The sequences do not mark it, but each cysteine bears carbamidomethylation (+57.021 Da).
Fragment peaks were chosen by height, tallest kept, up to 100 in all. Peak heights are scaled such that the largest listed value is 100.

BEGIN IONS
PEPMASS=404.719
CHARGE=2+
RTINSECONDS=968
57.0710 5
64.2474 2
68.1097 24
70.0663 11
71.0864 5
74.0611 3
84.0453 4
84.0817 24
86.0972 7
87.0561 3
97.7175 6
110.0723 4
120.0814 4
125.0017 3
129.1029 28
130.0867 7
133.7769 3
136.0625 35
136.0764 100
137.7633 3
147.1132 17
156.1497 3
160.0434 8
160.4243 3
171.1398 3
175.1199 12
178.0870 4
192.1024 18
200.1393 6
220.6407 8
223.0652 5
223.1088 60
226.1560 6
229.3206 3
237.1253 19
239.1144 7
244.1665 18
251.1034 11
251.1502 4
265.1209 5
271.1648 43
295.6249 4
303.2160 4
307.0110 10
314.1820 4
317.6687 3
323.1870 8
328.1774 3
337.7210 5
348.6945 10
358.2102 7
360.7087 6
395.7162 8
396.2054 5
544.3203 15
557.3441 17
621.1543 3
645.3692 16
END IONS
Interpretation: YTGRSPK
Estimated probability: 0.90
Elemental formula: C35H57N11O11; Matched intensity: 44%; Neutral mass: 807.423 Da; Order not shown by the fragments: G3-S5
Labelled peaks:
* 70.0663 = Imm-P
* 74.0611 = Imm-T
* 84.0817 = Imm-K-NH3
* 129.1029 = y1-H2O
* 130.0867 = y1-NH3
* 136.0764 = Imm-Y
* 147.1132 = y1
* 226.1560 = y2-H2O
* 237.1253 = a2
* 244.1665 = y2
* 265.1209 = b2
* 314.1820 = y6-H2O++
* 323.1870 = y6++
* 395.7162 = p-H2O++
* 396.2054 = p-NH3++
* 544.3203 = y5
* 645.3692 = y6

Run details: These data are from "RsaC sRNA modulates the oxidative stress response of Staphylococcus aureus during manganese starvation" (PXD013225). Material from Staphylococcus aureus was analysed. Conditions of this sample: material: cytoplasmic proteins; method: label-free nanoLC-MS/MS. The proteins underwent trypsin digestion.